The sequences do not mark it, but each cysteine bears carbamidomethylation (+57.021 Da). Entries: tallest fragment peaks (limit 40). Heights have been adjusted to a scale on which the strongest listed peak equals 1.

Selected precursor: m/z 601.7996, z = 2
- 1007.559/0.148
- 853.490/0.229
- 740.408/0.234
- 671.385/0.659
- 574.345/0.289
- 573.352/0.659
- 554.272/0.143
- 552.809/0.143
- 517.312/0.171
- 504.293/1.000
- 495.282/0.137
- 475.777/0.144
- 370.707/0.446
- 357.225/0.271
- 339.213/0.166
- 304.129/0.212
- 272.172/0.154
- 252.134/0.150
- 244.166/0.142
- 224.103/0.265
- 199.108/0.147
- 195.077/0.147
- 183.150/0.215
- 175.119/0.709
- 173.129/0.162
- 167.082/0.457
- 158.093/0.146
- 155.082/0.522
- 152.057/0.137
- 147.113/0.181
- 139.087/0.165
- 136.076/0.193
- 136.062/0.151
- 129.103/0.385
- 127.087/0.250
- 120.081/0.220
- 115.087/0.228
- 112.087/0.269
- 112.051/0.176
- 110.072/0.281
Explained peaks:
175.119: y1
517.312: y5
671.385: y7
155.082: b2
252.134: b3
158.093: y1-NH3
740.408: y8-H3PO4
370.707: y8-H3PO4 2+
853.490: y9-H3PO4
475.777: y10-H3PO4 2+
1007.559: y11-H3PO4
504.293: y11-H3PO4 2+
127.087: a2
552.809: precursor-H3PO4 2+
112.087: imm. R-NH3
Proposed sequence: PGPLS(+79.97)PGTAGLR
Certainty: confident, 99%
Mods: phosphorylation on S5; Formula: C49H84N15O18P; Bond coverage: 5 of 11; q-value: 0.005; Neutral mass: 1201.585 Da; Termini: one end was not made by the enzyme; Stretches of unproven order: P1-G2, L4-S5, P6-G7, T8-L11

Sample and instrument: Sample organism: Neurospora crassa. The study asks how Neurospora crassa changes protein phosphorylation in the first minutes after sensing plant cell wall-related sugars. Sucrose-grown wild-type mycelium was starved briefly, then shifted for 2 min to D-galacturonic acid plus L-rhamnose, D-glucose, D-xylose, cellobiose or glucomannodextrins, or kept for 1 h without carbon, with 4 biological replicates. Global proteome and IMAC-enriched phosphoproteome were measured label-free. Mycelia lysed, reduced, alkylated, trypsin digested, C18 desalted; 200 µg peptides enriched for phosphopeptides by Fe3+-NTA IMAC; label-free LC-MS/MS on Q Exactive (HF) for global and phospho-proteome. Recorded for this sample: strain: FGSC 2489; genotype: wild type; medium: Vogel's salts, pre-grown on 2% sucrose; treatment: D-xylose; dose: 2 mM; time: 2 minute; extract: IMAC phosphopeptide enrichment. Protease: trypsin.